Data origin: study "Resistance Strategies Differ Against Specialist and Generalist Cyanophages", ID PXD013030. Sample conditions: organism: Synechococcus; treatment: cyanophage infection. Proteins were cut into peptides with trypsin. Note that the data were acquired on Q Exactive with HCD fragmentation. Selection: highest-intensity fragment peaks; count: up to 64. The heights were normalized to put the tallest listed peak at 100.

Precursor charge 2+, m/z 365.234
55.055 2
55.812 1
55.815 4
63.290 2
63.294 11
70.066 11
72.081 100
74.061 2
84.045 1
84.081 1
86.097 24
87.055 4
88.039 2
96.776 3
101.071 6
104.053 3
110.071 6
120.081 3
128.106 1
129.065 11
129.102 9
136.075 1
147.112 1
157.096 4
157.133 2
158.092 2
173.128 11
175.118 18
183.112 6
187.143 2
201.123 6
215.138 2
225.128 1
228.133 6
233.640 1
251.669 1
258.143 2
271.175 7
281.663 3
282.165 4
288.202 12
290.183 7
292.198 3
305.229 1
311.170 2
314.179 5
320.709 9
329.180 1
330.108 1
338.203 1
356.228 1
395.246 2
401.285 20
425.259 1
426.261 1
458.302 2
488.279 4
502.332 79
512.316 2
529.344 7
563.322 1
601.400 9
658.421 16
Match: AGVTILR [99%]
PTMs: none; Formula: C32H60N10O9; Matched intensity: 78%; Cleavages seen: 6 of 6; Measured neutral mass: 728.453 Da
Assigned peaks: 175.118 is y1 +R, 288.202 is y2 +L, 401.285 is y3 +I, 502.332 is y4 +T, 251.669 is y4++, 601.400 is y5 +V, 658.421 is y6 +G, 129.065 is b2 +AG, 228.133 is b3 +V, 329.180 is b4 +T, 158.092 is y1-NH3, 271.175 is y2-NH3, 292.198 is y5-H2O++, 320.709 is y6-H2O++, 311.170 is b4-H2O, 101.071 is a2, 356.228 is precursor-H2O++, 129.102 is internal GV-CO, 157.096 is internal GV, 173.128 is internal VT-CO, 183.112 is internal VT-H2O, 187.143 is internal TI-CO, 201.123 is internal VT, 215.138 is internal TI, 258.143 is internal GVT, 72.081 is imm. V, 74.061 is imm. T, 86.097 is imm. L/I